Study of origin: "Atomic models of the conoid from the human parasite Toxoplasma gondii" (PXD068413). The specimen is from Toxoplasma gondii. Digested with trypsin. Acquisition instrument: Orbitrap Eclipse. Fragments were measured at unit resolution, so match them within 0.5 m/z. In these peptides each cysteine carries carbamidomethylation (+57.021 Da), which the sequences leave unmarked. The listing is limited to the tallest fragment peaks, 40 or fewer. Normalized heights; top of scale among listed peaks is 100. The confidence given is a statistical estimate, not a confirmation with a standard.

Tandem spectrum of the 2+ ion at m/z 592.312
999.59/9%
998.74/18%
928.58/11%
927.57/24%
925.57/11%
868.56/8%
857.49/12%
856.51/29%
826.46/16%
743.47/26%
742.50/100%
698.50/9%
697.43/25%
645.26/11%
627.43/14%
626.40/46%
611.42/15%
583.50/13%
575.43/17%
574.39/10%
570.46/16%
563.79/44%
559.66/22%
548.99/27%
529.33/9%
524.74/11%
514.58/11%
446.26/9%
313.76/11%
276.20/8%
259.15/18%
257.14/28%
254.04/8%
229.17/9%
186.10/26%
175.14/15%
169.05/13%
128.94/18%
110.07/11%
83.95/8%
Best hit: GQAANPAQAVTR (99%)
Calculated monoisotopic mass: 1182.6105 Da
Matched intensity: 55%
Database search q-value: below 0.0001
Source protein: Guanylate-binding protein (TGME49_310220, S8G3K6)
Position in protein: 216-227
Precursor neutral mass: 1182.609 Da
Peak assignments: 169.05 b2-NH3, 175.14 y1, 186.10 b2, 229.17 a3, 257.14 b3, 259.15 y2-NH3, 276.20 y2, 446.26 y4, 563.79 y11^2, 574.39 y5, 583.50 precursor-H2O^2, 645.26 y6, 742.50 y7, 743.47 y7+i, 856.51 y8, 857.49 y8+i, 927.57 y9, 928.58 y9+i